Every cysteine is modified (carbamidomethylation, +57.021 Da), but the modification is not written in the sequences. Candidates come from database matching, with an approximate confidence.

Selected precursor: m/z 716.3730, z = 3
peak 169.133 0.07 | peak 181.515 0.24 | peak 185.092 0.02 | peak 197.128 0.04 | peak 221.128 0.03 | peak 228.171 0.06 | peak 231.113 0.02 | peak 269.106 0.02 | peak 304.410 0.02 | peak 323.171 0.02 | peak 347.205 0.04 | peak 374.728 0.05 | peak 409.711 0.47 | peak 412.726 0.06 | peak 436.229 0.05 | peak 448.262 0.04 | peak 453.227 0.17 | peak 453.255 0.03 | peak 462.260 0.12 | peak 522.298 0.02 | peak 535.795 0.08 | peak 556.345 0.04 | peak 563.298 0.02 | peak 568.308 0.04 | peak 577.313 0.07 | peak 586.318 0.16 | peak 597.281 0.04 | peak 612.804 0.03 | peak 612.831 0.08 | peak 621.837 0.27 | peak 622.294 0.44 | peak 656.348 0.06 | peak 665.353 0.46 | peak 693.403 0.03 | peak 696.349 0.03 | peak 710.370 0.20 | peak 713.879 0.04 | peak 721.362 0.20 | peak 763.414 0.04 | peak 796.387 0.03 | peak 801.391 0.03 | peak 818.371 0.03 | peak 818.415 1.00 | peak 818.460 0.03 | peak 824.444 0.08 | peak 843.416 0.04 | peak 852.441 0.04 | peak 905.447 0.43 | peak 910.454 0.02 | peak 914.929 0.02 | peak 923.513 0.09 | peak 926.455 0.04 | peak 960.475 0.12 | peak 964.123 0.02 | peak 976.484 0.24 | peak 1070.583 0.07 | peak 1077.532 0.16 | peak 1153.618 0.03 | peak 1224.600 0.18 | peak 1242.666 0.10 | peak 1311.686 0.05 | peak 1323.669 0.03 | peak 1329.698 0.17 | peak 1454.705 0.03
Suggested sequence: VKTNLHMVFTASPVGENFR
Chance of being right: 99%
Mods: none; Calculated mass: 2146.0993 Da; Precursor error: -1.0 ppm; Share of listed intensity explained: 88%; Bonds covered: 12 of 18; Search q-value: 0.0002; Neutral mass: 2146.097 Da
Ions assigned: 818.415 = y7; 409.711 = y7^2; 665.353 = b12^2; 622.294 = y5; 905.447 = y8; 621.837 = b11^2; 976.484 = y9; 710.370 = precursor-18^3; 721.362 = y6; 1224.600 = y11; 453.227 = y8^2; 1329.698 = b12; 586.318 = b10^2; 1077.532 = y10; 960.475 = y17^2; 462.260 = b8^2; 1242.666 = b11; 923.513 = b8; 612.831 = b11-18^2; 535.795 = b9^2; 824.444 = b7; 577.313 = b10-18^2; 1070.583 = b9; 169.133 = int. PV-28; 228.171 = b2; 656.348 = b12-18^2; 412.726 = b7^2; 436.229 = y3; 1311.686 = b12-18; 347.205 = b6^2; 197.128 = int. PV; 556.345 = b5; 713.879 = b13^2; 763.414 = b14^2; 693.403 = b6; 612.804 = y11^2; 1323.669 = y12; 801.391 = y7-17; 1153.618 = b10-18; 453.255 = b8-18^2; 796.387 = y14^2; 1454.705 = y13; 269.106 = int. HM; 185.092 = int. SP

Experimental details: The sample was obtained from Chlamydomonas reinhardtii. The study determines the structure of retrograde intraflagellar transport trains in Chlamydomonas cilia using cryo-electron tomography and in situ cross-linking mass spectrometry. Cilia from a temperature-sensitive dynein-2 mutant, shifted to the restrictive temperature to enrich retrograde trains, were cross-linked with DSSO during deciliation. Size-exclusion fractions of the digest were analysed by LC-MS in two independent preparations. Experimental condition: strain: CC-4422 (dhc1b-3, mt+); genotype: dhc1b-3 temperature-sensitive dynein-2 heavy chain mutant; material: cilia; treatment: 34 °C for 10 hours, in situ DSSO cross-linking; medium: Tris-acetate-phosphate (TAP); extract: DSSO cross-linked peptides, size exclusion chromatography fraction; fraction: SEC C4. For digestion, trypsin was used. Analysis was carried out on Orbitrap Eclipse.